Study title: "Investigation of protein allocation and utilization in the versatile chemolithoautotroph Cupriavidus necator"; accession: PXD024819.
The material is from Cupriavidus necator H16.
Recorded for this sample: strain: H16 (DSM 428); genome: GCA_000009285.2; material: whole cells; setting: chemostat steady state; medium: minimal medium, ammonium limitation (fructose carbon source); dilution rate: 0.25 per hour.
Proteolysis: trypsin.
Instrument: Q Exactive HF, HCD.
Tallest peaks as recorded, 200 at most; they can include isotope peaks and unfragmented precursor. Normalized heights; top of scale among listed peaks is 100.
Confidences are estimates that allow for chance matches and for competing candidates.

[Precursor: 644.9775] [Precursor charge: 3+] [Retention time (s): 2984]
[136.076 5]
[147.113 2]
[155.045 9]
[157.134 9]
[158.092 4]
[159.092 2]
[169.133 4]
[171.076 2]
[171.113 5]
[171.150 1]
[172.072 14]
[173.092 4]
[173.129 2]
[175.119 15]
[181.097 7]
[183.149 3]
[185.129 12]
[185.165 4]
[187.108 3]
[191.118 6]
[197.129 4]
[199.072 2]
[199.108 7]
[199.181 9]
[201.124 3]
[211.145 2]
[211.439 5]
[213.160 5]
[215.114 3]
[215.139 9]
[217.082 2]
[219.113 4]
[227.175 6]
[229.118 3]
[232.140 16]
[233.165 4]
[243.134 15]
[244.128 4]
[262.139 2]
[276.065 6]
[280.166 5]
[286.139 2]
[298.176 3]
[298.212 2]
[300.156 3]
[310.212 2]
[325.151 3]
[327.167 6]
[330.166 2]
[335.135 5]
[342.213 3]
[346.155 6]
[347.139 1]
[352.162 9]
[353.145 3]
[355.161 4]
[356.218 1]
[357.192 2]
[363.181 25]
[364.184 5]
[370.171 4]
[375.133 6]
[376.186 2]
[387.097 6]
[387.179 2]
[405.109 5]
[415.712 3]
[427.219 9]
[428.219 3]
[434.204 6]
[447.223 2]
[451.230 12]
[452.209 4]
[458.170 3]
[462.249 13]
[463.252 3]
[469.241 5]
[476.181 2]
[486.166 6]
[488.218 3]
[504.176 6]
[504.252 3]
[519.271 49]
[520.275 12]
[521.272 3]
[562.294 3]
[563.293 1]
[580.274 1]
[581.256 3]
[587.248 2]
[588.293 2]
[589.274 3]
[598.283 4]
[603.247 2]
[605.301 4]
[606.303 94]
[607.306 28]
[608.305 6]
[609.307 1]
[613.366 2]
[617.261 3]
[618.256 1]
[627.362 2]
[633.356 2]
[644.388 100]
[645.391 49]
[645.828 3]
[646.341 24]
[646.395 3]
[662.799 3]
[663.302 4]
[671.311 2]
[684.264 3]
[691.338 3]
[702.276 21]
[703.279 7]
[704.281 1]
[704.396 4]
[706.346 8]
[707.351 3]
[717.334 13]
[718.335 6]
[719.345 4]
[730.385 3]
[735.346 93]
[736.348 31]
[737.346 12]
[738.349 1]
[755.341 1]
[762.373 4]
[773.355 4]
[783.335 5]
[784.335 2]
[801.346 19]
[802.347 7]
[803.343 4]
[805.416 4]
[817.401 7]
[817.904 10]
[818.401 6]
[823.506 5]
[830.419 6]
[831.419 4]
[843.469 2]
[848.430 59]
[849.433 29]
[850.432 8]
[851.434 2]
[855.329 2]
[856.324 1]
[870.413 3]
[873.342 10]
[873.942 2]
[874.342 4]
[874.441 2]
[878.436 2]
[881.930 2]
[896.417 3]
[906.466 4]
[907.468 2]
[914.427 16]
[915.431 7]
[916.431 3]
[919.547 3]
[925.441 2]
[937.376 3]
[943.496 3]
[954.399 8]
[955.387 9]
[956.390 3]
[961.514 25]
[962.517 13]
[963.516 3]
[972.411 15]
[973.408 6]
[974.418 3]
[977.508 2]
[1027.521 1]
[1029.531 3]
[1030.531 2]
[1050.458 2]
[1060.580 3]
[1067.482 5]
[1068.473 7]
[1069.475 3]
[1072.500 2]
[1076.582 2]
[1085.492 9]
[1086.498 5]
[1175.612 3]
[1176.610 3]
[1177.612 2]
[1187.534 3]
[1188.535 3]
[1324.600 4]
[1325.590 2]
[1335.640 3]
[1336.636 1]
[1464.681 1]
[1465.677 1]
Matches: {"GNPTVEC(cam)DVLLESGVMGR": 0.99}
Modified residues: carbamidomethylation on C7 | Formula: C79H133N23O29S2 | Calculated monoisotopic mass: 1931.9081 Da | Mass error: +1.3 ppm | Share of listed intensity explained: 63% | Protein match: Enolase (eno, Q0KCE2) | Residues: 17-34 | Organism: Cupriavidus necator | Precursor neutral mass: 1931.911 Da
Peak labels: 175.119 -> y1; 232.140 -> y2; 363.181 -> y3; 462.249 -> y4; 519.271 -> y5; 606.303 -> y6; 735.346 -> y7; 848.430 -> y8; 961.514 -> y9; 1060.580 -> y10; 1175.612 -> y11; 1335.640 -> y12; 1464.681 -> y13; 172.072 -> b2; 370.171 -> b4; 469.241 -> b5; 598.283 -> b6; 873.342 -> b8; 972.411 -> b9; 1085.492 -> b10; 158.092 -> y1-NH3; 215.114 -> y2-NH3; 346.155 -> y3-NH3; 588.293 -> y6-H2O; 589.274 -> y6-NH3; 717.334 -> y7-H2O; 830.419 -> y8-H2O; 415.712 -> y8-H2O++; 943.496 -> y9-H2O; 155.045 -> b2-NH3; 352.162 -> b4-H2O; 353.145 -> b4-NH3; 451.230 -> b5-H2O; 580.274 -> b6-H2O; 581.256 -> b6-NH3; 855.329 -> b8-H2O; 954.399 -> b9-H2O; 955.387 -> b9-NH3; 1067.482 -> b10-H2O; 1068.473 -> b10-NH3; 171.113 -> int(PT-CO); 173.129 -> int(TV-CO); 181.097 -> int(PT-H2O); 185.165 -> int(VL-CO); 199.072 -> int(ES-H2O); 199.108 -> int(PT); 199.181 -> int(LL-CO); 201.124 -> int(TV); 213.160 -> int(VL); 215.139 -> int(LE-CO); 217.082 -> int(ES); 227.175 -> int(LL); 229.118 -> int(VE); 243.134 -> int(LE); 244.128 -> int(SGV); 276.065 -> int(C(cam)D); 280.166 -> int(PTV-H2O); 298.176 -> int(PTV); 330.166 -> int(TVE); 356.218 -> int(LLE); 375.133 -> int(C(cam)DV); 387.097 -> int(EC(cam)D-H2O); 405.109 -> int(EC(cam)D); 427.219 -> int(PTVE); 488.218 -> int(C(cam)DVL); 504.176 -> int(VEC(cam)D); 587.248 -> int(PTVEC(cam)); 702.276 -> int(PTVEC(cam)D); 364.184 -> y3 13C; 428.219 -> int(PTVE) 13C; 463.252 -> y4 13C; 520.275 -> y5 13C; 607.306 -> y6 13C; 608.305 -> y6 13C2; 609.307 -> y6 13C3; 703.279 -> int(PTVEC(cam)D) 13C; 704.281 -> int(PTVEC(cam)D) 13C2; 718.335 -> y7-H2O 13C; 736.348 -> y7 13C; 737.346 -> y7 13C2; 738.349 -> y7 13C3; 831.419 -> y8-H2O 13C; 849.433 -> y8 13C; 850.432 -> y8 13C2; 851.434 -> y8 13C3; 874.342 -> b8 13C; 956.390 -> b9-NH3 13C; 962.517 -> y9 13C; 963.516 -> y9 13C2; 973.408 -> b9 13C; 974.418 -> b9 13C2; 1069.475 -> b10-NH3 13C; 1086.498 -> b10 13C; 1176.610 -> y11 13C; 1177.612 -> y11 13C2; 1336.636 -> y12 13C; 1465.677 -> y13 13C